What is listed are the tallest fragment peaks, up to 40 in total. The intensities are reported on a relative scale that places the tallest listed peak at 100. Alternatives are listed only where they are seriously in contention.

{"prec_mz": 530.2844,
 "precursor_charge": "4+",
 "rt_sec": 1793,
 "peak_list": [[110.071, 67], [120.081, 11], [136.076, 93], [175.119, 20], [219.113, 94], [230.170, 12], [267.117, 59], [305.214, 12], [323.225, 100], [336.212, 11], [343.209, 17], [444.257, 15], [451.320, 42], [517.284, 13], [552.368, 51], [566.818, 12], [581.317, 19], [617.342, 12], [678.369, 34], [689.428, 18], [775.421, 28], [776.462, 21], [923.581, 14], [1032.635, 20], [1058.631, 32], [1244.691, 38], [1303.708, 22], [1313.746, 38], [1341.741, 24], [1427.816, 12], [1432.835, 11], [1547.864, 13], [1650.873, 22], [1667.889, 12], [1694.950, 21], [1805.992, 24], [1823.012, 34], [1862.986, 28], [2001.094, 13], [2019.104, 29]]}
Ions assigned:
451.32	y1
552.37	y2
689.43	y3
776.46	y4
517.28	y6++
566.82	y7++
617.34	y8++
336.21	y3-H2O++
110.07	immonium H
136.08	immonium Y
305.21	whole tag
Candidate sequences:
1. [TMTpro]-YMQSATVEQSHTK[TMTpro]: secure, 99%
Formula: C79[13C]14H150N20[15N]4O29S | Intensity explained: 30% | Neutral mass: 2117.108 Da | Order not shown by the fragments: Y1-A5, E8-Q9

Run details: Sampled organism(s): Rattus norvegicus. The sample: material: hippocampus; time: young adult (8 weeks old at start); tmt mix: ethanol gavage and water gavage rats; fraction: 4. The digesting enzyme was trypsin. These spectra were measured on Q Exactive HF.